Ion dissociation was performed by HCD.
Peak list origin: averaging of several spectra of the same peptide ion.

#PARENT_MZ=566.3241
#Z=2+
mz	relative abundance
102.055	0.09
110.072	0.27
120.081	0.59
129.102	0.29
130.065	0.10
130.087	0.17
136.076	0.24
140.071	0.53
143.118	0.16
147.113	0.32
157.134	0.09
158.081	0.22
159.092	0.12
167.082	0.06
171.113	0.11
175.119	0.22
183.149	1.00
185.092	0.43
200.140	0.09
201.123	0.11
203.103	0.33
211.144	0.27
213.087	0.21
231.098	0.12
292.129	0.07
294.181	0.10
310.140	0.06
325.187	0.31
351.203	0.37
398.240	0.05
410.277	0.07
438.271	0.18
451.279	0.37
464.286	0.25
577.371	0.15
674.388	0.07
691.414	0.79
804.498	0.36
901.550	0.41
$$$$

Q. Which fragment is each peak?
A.
mz,ion
147.113,y1+ +K
294.181,y2+ +F
351.203,y3+ +G
464.286,y4+ +L
577.371,y5+ +L
691.414,y6+ +N
804.498,y7+ +I
901.550,y8+ +P
451.279,y8++
231.098,b2+ +ET
129.102,y1-H2O+
130.087,y1-NH3+
674.388,y6-NH3+
213.087,b2-H2O+
310.140,b3-H2O+
102.055,a1+
203.103,a2+
143.118,internal-LG-CO
171.113,internal-LG
183.149,internal-PI-CO
211.144,internal-PI
325.187,internal-PIN
398.240,internal-NLLG
438.271,internal-PINL
120.081,F immonium

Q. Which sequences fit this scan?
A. ETPINLLGFK (prob. 0.99)

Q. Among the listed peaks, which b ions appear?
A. b2.